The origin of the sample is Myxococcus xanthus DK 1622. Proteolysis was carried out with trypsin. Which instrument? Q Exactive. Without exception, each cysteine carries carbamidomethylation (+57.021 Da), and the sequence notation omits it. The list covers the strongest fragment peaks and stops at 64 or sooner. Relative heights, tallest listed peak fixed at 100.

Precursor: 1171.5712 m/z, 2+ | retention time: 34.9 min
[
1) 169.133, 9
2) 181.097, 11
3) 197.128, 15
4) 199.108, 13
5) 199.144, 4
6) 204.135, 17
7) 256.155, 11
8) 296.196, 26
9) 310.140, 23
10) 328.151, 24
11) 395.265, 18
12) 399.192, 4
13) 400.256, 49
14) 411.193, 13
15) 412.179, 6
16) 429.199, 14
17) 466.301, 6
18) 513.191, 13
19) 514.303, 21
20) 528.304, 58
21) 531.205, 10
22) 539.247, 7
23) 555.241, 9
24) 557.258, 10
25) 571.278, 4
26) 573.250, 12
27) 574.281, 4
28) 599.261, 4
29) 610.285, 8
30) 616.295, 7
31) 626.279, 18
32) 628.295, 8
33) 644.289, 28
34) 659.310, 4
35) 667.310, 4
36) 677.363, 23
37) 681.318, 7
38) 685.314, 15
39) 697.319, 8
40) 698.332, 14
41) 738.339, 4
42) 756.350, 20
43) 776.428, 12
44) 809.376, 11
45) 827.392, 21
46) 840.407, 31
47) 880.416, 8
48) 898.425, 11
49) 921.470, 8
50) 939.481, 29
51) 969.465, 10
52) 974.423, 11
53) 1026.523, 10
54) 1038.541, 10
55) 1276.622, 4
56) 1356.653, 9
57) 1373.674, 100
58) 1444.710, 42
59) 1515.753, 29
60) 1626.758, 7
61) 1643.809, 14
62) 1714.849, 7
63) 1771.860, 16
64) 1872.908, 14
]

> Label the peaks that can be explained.
mz,ion
169.133,internal PV-CO
181.097,internal PT-H2O
197.128,internal PV
199.108,internal PT
204.135,y2+
310.140,internal PTE-H2O
328.151,internal PTE
400.256,y4+
429.199,internal PTET
514.303,y5+
557.258,internal PTETGA
571.278,b6+
610.285,b7-H2O+
628.295,b7+
677.363,y6+
681.318,b8-H2O+
697.319,internal PSYSYV
776.428,y7+
809.376,b9-H2O+
827.392,b9+
880.416,b10-H2O+
898.425,b10+
969.465,b11+
1026.523,y9+
1276.622,y11+
1356.653,y12-NH3+
1373.674,y12+
1444.710,y13+
1515.753,y14+
1643.809,y15+
1714.849,y16+
1771.860,y17+
1872.908,y18+

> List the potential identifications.
AAPTETGAQAAPSYSYVYNPVGK 0.99